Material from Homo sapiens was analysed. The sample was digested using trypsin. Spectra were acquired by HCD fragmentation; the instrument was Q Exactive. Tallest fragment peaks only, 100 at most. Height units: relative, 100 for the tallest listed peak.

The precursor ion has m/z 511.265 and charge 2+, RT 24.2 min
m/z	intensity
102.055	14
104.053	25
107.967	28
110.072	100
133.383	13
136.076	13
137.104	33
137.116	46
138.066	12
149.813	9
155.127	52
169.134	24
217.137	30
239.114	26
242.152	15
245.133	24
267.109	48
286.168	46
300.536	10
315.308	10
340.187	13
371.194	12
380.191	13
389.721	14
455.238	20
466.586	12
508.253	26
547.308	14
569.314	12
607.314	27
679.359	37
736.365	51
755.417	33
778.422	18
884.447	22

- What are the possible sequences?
  HELQVEMK[Label:13C(6)15N(2)], probability 99%

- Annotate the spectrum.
  155.127 = y1, 286.168 = y2, 755.417 = y6, 884.447 = y7, 267.109 = b2, 380.191 = b3, 508.253 = b4, 607.314 = b5, 736.365 = b6, 137.116 = y1-H2O, 239.114 = a2, 242.152 = LQ internal, 371.194 = ELQ internal, 102.055 = imm E, 104.053 = imm M, 110.072 = imm H